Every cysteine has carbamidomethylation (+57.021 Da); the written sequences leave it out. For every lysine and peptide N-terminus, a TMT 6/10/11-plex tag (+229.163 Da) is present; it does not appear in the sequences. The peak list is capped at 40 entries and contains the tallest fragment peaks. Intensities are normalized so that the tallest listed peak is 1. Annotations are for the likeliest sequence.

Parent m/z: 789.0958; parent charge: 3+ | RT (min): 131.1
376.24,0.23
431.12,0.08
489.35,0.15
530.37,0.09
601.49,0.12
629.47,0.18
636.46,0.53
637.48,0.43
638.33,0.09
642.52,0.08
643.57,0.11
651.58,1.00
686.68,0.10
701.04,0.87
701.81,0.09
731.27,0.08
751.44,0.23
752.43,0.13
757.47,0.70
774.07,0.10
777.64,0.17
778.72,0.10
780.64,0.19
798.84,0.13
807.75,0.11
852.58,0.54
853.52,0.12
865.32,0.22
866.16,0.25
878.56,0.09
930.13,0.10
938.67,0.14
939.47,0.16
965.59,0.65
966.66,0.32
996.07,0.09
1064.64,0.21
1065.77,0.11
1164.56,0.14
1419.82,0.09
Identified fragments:
  376.24 y1
  489.35 y2
  601.49 y8 2+
  636.46 y3
  642.52 b9-H2O 2+
  651.58 b9 2+
  701.04 b10 2+
  751.44 y4
  752.43 y4 13C
  757.47 b11 2+
  807.75 b12 2+
  852.58 y5
  853.52 y5 13C
  865.32 b13 2+
  930.13 b14-H2O 2+ or y14-NH3 2+
  938.67 y14 2+
  965.59 y6
  966.66 y6 13C
  1064.64 y7
  1065.77 y7 13C
  1164.56 b8
Peptide matches: {"FICASNQNHVLTDFIK": 0.99}
Mods: only the fixed ones
Precursor error: -0.4 ppm
Bonds covered: 9 of 15
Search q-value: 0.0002
Taxon: Homo sapiens
Measured neutral mass: 2364.266 Da

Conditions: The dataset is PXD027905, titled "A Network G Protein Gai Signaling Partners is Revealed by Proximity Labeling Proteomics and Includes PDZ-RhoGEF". Source species: Homo sapiens. Cleaved with trypsin. Data were collected with CID fragmentation on Orbitrap Fusion. MS2 resolution: low (0.5 m/z tolerance).